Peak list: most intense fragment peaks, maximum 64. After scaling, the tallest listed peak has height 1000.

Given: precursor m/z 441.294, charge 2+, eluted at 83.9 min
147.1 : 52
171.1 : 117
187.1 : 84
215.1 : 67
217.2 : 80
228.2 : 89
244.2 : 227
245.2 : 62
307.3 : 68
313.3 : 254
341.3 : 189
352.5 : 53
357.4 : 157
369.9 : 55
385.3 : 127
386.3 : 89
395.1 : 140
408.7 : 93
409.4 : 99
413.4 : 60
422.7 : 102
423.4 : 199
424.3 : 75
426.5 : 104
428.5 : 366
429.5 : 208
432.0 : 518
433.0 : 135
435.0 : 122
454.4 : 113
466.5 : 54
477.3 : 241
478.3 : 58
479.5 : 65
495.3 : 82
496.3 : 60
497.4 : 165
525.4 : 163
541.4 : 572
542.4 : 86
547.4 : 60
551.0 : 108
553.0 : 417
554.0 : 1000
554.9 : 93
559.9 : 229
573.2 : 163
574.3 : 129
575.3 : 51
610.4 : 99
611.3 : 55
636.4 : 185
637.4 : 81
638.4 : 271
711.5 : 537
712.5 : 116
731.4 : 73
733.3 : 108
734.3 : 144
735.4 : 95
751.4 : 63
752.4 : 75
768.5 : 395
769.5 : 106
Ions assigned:
| m/z | ion |
|---|---|
| 147.1 | y1 |
| 171.1 | b2 |
| 228.2 | b3 |
| 244.2 | y2 |
| 341.3 | b4 |
| 357.4 | y3 |
| 428.5 | y4 |
| 432.0 | prec-H2O^2 |
| 454.4 | b5 |
| 497.4 | a6 |
| 525.4 | b6 |
| 541.4 | y5 |
| 542.4 | y5+i |
| 638.4 | b7 |
| 711.5 | y7 |
| 712.5 | y7+i |
| 768.5 | y8 |
| 769.5 | y8+i |
Sequence: LGGLLALPK
Probability: 0.99
Chemical formula: C42H76N10O10
Theoretical neutral mass: 880.5746 Da
Share of listed intensity explained: 41%
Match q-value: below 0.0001
Observed mass: 880.573 Da

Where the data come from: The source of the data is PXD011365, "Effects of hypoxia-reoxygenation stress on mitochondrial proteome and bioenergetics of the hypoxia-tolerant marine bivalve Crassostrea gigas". Sample origin: Magallana gigas. The sample: material: gill mitochondria; extract: phosphoprotein-enriched mitochondrial proteins. Proteins were cut into peptides with trypsin. Spectra were acquired by CID fragmentation. Fragment tolerance: 0.5 m/z.